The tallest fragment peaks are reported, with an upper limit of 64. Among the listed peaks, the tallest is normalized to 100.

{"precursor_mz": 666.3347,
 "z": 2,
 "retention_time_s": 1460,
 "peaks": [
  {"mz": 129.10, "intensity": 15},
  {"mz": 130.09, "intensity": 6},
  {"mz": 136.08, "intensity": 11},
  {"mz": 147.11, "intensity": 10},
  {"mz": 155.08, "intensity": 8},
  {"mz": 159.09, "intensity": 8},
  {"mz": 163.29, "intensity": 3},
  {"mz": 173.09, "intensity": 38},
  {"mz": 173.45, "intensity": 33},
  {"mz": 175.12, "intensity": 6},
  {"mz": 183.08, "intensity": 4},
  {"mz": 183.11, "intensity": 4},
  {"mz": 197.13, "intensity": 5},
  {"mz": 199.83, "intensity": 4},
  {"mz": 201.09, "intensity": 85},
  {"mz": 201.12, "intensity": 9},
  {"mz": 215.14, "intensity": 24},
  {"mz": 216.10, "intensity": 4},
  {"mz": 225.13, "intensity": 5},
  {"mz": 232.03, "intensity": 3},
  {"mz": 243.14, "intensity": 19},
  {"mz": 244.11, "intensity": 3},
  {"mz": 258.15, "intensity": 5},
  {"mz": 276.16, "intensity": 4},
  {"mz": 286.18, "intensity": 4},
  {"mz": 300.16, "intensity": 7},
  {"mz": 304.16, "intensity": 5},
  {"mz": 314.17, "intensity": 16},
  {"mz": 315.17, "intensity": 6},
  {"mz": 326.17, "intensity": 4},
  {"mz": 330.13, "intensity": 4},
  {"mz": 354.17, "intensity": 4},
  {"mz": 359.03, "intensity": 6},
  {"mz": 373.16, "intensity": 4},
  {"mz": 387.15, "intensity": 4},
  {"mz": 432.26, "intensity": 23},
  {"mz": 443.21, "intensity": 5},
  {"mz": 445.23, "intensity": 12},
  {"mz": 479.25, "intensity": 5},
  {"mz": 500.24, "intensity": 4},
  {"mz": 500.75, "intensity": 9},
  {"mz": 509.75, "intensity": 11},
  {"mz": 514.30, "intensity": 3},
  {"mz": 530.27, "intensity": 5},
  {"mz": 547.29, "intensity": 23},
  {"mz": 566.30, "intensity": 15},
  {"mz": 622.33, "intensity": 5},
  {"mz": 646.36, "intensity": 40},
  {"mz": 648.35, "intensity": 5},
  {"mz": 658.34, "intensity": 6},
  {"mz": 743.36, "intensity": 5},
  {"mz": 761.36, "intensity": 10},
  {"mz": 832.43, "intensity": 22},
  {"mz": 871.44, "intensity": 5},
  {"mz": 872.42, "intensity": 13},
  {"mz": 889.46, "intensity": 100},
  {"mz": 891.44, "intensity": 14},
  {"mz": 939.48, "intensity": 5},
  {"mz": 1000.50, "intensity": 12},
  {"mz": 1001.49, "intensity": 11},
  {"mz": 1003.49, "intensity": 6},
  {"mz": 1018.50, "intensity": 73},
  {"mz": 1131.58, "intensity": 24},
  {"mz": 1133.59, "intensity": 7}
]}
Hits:
1) AEIEGWVDREK (0.99)
Molecular formula: C58H90N16O20; Calculated mass: 1330.6517 Da; Precursor mass error: +2.3 ppm; Explained intensity: 76%; Source protein: Thiamine biosynthesis protein (HMPREF0397_0208, D5RAH3); Protein positions: 153-163; Observed mass: 1330.655 Da
Labelled peaks:
y1-18	129.10
y1-17	130.09
y1	147.11
immonium W	159.09
a2	173.09
b2-18	183.08
b2	201.09
internal-EI-28	215.14
internal-EI	243.14
y2	276.16
a3	286.18
internal-IEG	300.16
b3	314.17
y5-17^2+	315.17
y3	432.26
b4	443.21
y7^2+	445.23
b5	500.24
y8-18^2+	500.75
y8^2+	509.75
y4-17	530.27
y4	547.29
y9^2+	566.30
y5	646.36
y6	832.43
y7-18	871.44
y7-17	872.42
y7	889.46
y8-18	1000.50
y8-17	1001.49
y8	1018.50
y9	1131.58

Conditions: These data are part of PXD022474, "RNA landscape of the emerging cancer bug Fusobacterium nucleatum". Sample origin: Fusobacterium nucleatum subsp. nucleatum ATCC 23726. The sample: strain: ATCC 23726. The protease used was trypsin. The measurements used Orbitrap Fusion as the mass spectrometer and HCD for fragmentation.